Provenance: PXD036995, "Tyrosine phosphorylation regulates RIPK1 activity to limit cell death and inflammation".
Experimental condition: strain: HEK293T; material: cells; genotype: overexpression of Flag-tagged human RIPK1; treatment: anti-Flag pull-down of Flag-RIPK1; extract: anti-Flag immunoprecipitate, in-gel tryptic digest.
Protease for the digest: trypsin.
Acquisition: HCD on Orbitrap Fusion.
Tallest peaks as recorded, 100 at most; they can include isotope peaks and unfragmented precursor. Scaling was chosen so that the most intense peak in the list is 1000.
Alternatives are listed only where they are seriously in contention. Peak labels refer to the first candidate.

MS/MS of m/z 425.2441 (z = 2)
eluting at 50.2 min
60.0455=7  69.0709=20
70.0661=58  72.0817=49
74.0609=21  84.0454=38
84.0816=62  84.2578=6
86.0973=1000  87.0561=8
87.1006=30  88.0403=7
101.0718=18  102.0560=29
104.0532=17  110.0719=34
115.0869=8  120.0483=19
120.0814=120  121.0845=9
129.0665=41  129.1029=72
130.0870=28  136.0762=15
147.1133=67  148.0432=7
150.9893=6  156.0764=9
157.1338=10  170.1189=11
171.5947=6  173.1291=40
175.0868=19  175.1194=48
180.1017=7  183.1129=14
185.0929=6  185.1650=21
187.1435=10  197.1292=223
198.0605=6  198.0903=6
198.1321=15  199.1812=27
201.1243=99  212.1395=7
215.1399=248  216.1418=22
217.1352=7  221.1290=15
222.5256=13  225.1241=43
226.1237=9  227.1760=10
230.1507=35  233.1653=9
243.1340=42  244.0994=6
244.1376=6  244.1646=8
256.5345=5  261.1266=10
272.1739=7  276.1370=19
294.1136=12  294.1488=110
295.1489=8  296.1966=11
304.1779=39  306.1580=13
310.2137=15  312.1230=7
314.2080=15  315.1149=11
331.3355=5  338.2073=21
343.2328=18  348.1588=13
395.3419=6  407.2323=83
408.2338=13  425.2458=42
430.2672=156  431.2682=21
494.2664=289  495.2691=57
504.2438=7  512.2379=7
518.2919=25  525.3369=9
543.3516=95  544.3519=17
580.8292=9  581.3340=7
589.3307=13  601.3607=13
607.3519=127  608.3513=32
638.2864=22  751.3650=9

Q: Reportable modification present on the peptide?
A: Yes - oxidation on M6.

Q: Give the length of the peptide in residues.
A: 7 residues long.

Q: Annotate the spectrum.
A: 147.1133 y1 +K; 294.1488 y2 +M[Oxidation]; 407.2323 y3 +L; 494.2664 y4 +S; 607.3519 y5 +I; 304.1779 y5^2+; 243.1340 b2 +EI; 129.1029 y1-H2O; 130.0870 y1-NH3; 230.1507 y2-CH4SO; 276.1370 y2-H2O; 343.2328 y3-CH4SO; 430.2672 y4-CH4SO; 543.3516 y5-CH4SO; 225.1241 b2-H2O; 338.2073 b3-H2O; 102.0560 a1; 215.1399 a2; 173.1291 internal IS-CO; 183.1129 internal IS-H2O; 199.1812 internal II-CO; 201.1243 internal IS; 227.1760 internal II; 261.1266 internal LM[Oxidation]; 296.1966 internal IIS-H2O; 314.2080 internal IIS; 348.1588 internal SLM[Oxidation]; 60.0455 imm. S; 84.0454 imm. E-H2O; 84.0816 imm. K-NH3; 86.0973 imm. L/I; 104.0532 imm. M; 87.1006 imm. L/I 13C; 216.1418 a2 13C; 244.1376 b2 13C; 295.1489 y2 13C; 408.2338 y3 13C; 431.2682 y4-CH4SO 13C; 495.2691 y4 13C; 544.3519 y5-CH4SO 13C; 608.3513 y5 13C

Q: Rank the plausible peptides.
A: EIISLM[Oxidation]K
Probability correct: 98%

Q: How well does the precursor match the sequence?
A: We calculate m/z 425.2411, so the error is +6.9 ppm.

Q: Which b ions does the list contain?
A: b2.

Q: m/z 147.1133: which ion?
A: Assignment for m/z 147.1133: y1, i.e. the last residue (K), charge 1+.